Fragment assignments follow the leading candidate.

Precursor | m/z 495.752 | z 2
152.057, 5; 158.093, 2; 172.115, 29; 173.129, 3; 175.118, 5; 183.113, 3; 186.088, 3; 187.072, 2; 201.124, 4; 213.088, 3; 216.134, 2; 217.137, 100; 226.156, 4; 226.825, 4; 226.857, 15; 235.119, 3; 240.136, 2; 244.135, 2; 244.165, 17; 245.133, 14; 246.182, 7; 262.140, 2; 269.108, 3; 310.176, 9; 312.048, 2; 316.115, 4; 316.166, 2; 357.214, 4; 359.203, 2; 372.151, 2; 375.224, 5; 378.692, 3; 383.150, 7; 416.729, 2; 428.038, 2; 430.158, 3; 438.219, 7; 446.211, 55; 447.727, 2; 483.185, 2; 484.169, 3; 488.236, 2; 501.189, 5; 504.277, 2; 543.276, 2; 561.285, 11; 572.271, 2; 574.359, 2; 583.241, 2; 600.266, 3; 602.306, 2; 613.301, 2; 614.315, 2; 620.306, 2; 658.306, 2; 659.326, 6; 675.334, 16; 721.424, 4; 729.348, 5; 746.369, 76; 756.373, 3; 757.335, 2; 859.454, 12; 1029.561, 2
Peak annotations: int. AN-CO at 158.093 | int. AN at 186.088 | int. GE at 187.072 | a2 at 217.137 | b2 at 245.133 | y2 at 246.182 | int. GEE at 316.115 | b3 at 316.166 | y3-H2O at 357.214 | int. ANGE at 372.151 | y3 at 375.224 | int. NGEE at 430.158 | y5-H2O at 543.276 | y5 at 561.285 | y6-NH3 at 658.306 | y6 at 675.334 | y7-NH3 at 729.348 | y7 at 746.369 | y8 at 859.454
Best match: MIANGEEVK
Probability: 0.99
Mods: none | Molecular formula: C41H71N11O15S | Monoisotopic mass: 989.4852 Da | Explained intensity: 52% | Bond coverage: 6 of 8 | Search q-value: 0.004 | Protein match: Large ribosomal subunit protein bL21 (rplU, P0AG49) | Taxon: Escherichia coli

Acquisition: This sample is of Escherichia coli origin. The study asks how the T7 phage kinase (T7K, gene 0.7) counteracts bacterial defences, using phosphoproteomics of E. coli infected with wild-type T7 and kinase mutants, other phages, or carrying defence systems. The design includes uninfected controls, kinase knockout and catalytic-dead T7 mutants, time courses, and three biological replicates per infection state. The sample: material: cells. The protein sample was treated with trypsin for digestion. Tandem mass spectra were obtained by HCD.